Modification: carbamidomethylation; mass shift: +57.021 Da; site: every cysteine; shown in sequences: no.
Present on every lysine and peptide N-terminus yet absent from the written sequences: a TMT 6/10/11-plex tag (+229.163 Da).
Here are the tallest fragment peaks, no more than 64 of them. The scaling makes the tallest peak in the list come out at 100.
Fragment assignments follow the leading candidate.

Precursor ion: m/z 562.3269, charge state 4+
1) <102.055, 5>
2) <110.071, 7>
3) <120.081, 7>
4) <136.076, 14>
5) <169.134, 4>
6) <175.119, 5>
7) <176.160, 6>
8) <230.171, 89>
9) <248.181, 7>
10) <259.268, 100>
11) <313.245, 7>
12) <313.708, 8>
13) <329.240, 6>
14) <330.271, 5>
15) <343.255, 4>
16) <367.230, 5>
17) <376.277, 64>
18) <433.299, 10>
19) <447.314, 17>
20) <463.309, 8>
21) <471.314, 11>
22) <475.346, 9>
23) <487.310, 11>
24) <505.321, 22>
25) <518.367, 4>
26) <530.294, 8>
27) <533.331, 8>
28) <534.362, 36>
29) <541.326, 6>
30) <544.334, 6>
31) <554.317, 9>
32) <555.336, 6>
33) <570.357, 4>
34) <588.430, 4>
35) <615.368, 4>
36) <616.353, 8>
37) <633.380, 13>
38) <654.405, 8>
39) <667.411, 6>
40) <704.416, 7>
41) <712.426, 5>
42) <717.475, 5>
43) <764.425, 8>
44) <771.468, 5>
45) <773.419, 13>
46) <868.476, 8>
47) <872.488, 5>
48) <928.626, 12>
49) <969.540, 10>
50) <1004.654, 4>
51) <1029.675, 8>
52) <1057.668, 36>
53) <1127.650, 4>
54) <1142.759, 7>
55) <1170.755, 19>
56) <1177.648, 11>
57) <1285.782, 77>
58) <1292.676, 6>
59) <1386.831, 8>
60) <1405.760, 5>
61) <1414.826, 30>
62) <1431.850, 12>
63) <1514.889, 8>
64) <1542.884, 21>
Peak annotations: 102.055 (immonium E); 230.171 (intact tag); 329.240 (b(1)); 376.277 (y(1)); 487.310 (y(2)-18); 505.321 (y(2)); 615.368 (y(3)-18); 616.353 (y(3)-17); 633.380 (y(3)); 704.416 (y(4)); 928.626 (b(4)); 1029.675 (a(5)); 1057.668 (b(5)); 1142.759 (a(6)); 1170.755 (b(6)); 1285.782 (b(7)); 1386.831 (a(8)); 1414.826 (b(8)); 1514.889 (a(9)); 1542.884 (b(9))
Call: VIEKELDEQAQEK
Conf.: firm, 99%
Mods: only the fixed ones
Molecular formula: C90[13C]12H171N20[15N]3O32
Calculated mass: 2245.2774 Da
Mass error: +0.5 ppm
Matched intensity: 51%
Bond coverage: 10 of 12
From protein: ATP synthase subunit b (atpF, P37814)
Organism: Bacillus subtilis
Measured neutral mass: 2245.278 Da
Residues whose order the peaks leave open: I2-K4

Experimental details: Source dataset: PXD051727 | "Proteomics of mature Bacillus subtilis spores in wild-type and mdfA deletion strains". This one is from Bacillus subtilis PY79. Recorded for this sample: strain: PY79; material: mature spores; extract: high pH reversed-phase peptide fraction; fraction: 3. Cleaved with trypsin. Tandem mass spectra were obtained on Orbitrap Fusion.